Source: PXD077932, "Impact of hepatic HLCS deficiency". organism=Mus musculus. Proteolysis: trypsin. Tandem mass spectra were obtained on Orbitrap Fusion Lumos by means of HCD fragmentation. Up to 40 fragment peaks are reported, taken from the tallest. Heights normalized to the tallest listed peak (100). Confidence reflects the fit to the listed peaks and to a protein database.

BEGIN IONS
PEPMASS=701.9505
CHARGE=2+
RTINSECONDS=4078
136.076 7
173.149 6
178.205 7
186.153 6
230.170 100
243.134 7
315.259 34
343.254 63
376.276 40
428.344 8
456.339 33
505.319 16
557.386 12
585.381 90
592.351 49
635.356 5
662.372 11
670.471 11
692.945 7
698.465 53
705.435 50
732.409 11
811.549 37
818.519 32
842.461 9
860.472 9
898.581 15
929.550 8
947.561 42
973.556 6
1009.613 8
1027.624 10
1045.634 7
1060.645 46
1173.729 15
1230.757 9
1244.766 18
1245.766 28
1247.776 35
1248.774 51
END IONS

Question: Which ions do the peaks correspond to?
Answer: 230.17 whole tag, 585.38 b3, 343.25 b1, 698.47 b4, 705.44 y4, 592.35 y3, 1060.65 y7, 947.56 y6, 376.28 y1, 811.55 b5, 315.26 a1, 456.34 b2, 818.52 y5, 505.32 y2, 898.58 b6, 557.39 a3, 670.47 a4, 1027.62 b7, 428.34 a2, 929.55 y6-H2O, 1009.61 b7-H2O, 692.95 parent-H2O++, 243.13 IE internal

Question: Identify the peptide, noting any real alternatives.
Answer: {"[TMT6plex]-LIEILSEK[TMT6plex]": "99%"}

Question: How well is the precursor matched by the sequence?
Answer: From the calculated m/z, 701.9497, an error of +1.1 ppm follows.

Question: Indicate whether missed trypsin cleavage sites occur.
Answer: None present.